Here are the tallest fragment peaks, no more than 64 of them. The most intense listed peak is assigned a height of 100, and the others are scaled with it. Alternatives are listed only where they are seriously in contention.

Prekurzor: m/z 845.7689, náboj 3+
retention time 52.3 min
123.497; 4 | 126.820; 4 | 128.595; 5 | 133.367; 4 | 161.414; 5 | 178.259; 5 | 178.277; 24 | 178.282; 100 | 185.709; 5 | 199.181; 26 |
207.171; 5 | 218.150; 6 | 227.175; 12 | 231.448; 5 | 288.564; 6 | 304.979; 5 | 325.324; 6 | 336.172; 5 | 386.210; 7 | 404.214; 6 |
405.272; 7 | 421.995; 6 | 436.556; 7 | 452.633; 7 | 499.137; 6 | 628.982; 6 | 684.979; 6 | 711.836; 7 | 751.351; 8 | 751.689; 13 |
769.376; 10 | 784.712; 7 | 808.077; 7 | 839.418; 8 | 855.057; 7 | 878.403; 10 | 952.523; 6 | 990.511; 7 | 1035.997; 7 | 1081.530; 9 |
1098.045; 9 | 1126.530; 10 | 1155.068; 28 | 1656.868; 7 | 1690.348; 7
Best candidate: LINSETNLLVLDEPTNHLDADAK
Chance of being right: 90%
Modified residues: none
Calculated monoisotopic mass: 2534.2864 Da
Explained intensity: 25%
Protein match: Uncharacterized ABC transporter ATP-binding protein YfmM (yfmM, O34512)
Species: Bacillus subtilis
Explained peaks: 218.150 [y2], 404.214 [y4], 769.376 [y7], 1081.530 [y10], 1098.045 [y20^2], 1155.068 [y21^2], 808.077 [y22^3], 227.175 [b2], 199.181 [a2]

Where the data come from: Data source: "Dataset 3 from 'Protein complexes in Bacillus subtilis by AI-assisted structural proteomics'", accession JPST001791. Derived from Bacillus subtilis subsp. subtilis str. 168. In-cell crosslinking mass spectrometry with the cleavable crosslinker DSSO was used to map protein-protein interactions in Bacillus subtilis. For this dataset the soluble proteome of crosslinked cells was separated by protein size exclusion chromatography into pools, each digested, with crosslinked peptides enriched and fractionated by cation exchange and peptide size exclusion chromatography before LC-MS; results were used to validate AlphaFold-Multimer models. Protease: trypsin. Acquisition instrument: Orbitrap Fusion Lumos.